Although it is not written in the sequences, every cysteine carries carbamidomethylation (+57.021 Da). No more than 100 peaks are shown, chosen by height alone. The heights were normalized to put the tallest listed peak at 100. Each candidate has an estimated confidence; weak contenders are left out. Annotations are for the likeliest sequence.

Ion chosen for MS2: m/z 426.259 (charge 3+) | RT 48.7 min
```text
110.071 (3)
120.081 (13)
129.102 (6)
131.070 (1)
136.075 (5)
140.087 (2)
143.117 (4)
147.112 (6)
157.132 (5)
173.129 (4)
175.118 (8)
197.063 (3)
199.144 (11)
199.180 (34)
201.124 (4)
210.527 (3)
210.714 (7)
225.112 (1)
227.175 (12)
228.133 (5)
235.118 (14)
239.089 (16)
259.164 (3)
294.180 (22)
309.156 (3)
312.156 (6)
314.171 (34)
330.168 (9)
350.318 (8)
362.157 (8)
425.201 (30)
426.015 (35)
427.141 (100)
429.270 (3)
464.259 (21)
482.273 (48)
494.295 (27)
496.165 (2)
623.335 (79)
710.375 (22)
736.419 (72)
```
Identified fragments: y1 +K = 147.112, y4 +PHT = 482.273, y6 +DI = 710.375, b2 +LI = 227.175, y1-H2O = 129.102, y4-H2O = 464.259, a2 = 199.180, int. IGG = 228.133, immonium H = 110.071
Shortlist:
* LIIGGIDIPHTK (90%)
PTMs: none; Molecular formula: C59H101N15O16; Calculated mass: 1275.7551 Da; Share of listed intensity explained: 22%; Cleavages seen: 4 of 11; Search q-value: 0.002; Source protein: 2-C-methyl-D-erythritol 2,4-cyclodiphosphate synthase (CHLRE_12g503550v5, A8IJL3); Precursor neutral mass: 1275.755 Da

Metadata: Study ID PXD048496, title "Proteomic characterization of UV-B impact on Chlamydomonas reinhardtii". Biological source: Chlamydomonas reinhardtii. The sample: material: cells, membrane-enriched pellet; treatment: control (UV-B blocked); time: 16 h; medium: High Salt Medium. The enzyme used for digestion was trypsin. Tandem mass spectra were obtained on Q Exactive HF.